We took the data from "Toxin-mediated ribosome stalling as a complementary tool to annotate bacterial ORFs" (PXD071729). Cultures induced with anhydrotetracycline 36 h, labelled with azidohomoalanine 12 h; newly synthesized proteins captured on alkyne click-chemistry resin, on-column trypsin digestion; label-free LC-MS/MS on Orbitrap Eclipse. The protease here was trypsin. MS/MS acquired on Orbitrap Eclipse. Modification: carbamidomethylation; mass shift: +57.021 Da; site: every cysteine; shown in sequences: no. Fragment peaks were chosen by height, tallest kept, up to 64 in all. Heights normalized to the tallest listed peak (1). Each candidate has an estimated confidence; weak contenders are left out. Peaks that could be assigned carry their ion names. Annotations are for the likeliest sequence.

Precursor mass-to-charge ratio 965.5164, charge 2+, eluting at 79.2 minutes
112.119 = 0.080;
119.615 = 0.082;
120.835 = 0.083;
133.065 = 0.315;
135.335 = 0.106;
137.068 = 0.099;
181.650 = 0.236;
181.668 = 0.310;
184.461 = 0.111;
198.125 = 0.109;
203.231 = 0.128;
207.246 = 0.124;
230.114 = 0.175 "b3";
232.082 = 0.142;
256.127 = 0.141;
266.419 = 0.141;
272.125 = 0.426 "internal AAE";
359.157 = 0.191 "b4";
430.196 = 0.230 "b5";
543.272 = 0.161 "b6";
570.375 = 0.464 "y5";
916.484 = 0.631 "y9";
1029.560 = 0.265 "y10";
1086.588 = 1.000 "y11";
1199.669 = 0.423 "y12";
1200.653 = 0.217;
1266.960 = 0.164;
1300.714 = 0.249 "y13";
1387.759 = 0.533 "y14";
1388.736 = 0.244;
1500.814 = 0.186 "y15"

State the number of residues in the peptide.
Peptide length = 20 residues.

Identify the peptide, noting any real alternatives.
#1 SAAEALSTIGLGSSDVAKPR (prob. 99%)

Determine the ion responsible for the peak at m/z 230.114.
Peak m/z 230.114 -> b3: the first 3 residues (SAA), charge 1+.

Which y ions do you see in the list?
y5, y9, y10, y11, y12, y13, y14 and y15.

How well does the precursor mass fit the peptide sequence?
Referenced to the computed m/z of 965.5156, the error is +0.8 ppm.

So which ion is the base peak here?
Peak at m/z 1086.588, assigned y11: the last 11 residues (GLGSSDVAKPR), charge 1+.